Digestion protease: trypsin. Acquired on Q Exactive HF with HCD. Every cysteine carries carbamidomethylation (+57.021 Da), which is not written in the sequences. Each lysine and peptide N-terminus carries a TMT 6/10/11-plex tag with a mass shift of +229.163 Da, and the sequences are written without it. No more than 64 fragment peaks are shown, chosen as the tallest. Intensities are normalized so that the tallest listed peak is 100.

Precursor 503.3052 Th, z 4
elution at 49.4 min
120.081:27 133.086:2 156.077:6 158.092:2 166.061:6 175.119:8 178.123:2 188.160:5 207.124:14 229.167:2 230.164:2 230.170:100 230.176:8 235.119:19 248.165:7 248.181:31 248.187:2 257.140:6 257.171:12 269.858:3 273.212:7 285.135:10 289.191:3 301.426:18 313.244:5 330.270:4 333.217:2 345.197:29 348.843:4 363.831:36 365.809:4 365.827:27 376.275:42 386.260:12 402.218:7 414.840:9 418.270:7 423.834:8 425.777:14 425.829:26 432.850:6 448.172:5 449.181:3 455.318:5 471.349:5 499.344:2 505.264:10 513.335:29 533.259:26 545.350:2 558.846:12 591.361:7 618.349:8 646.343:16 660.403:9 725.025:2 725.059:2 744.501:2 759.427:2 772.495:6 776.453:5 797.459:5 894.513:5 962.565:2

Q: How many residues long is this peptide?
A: 11 residues long.

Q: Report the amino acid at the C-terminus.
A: That is lysine (K).

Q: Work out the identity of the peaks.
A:
230.170: tag ion
376.275: y1
345.197: b1
513.335: y2
120.081: immonium F
533.259: b3
646.343: b4
558.846: b6²⁺
257.171: y2²⁺
505.264: a3
660.403: y3
618.349: a4
402.218: b2
797.459: y4
894.513: y5
759.427: b5

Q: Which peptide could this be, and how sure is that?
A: N[Deamidated]GMILKPHFHK
Certainty: firm, 99%

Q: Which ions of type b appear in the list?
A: b1, b2, b3, b4, b5 and b6.

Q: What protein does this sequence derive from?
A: Large ribosomal subunit protein eL13 (Rpl13, P47963), residues 6 to 16.

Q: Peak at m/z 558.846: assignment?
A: The signal at m/z 558.846 corresponds to b6²⁺, namely the first 6 residues (NGMILK), charge 2+.

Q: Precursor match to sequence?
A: By calculation the m/z is 503.3036, which means an error of +3.2 ppm.